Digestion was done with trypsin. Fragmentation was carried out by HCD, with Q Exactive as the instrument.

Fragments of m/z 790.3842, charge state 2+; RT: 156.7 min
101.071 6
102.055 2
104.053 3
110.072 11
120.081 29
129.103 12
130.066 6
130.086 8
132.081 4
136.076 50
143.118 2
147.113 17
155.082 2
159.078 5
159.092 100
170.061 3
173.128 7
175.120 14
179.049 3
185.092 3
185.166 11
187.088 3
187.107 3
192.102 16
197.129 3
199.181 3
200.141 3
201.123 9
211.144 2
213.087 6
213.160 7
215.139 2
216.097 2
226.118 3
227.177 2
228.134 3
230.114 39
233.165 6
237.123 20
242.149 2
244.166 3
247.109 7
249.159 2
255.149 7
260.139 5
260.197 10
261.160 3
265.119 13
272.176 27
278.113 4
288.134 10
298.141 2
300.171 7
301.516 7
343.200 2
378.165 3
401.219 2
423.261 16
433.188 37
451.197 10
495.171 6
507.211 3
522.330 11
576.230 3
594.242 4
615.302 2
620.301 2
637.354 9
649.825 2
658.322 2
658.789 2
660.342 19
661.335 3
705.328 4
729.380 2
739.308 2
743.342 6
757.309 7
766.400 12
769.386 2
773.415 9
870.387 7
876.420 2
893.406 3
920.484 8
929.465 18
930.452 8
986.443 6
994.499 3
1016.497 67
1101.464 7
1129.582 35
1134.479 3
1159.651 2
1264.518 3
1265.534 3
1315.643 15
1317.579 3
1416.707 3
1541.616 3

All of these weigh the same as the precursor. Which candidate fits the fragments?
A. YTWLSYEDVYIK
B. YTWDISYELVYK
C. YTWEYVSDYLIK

Answer: A
b and y ions with a match: 12 for A, 8 for B and 8 for C.

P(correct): 0.99
Ions assigned: 102.055: E immonium; 129.103: y1-H2O; 130.086: y1-NH3; 136.076: Y immonium; 147.113: y1; 159.092: W immonium; 173.128: LS-CO internal; 201.123: LS internal; 237.123: a2; 247.109: b2-H2O; 260.139: TW-CO internal; 260.197: y2; 265.119: b2; 272.176: WL-CO internal; 288.134: TW internal; 300.171: WL internal; 378.165: DVY internal; 401.219: TWL internal; 423.261: y3; 433.188: b3-H2O; 451.197: b3; 495.171: SYED internal; 507.211: YEDV internal; 522.330: y4; 637.354: y5; 649.825: y10-NH3²⁺; 766.400: y6; 929.465: y7; 1016.497: y8; 1129.582: y9; 1416.707: y11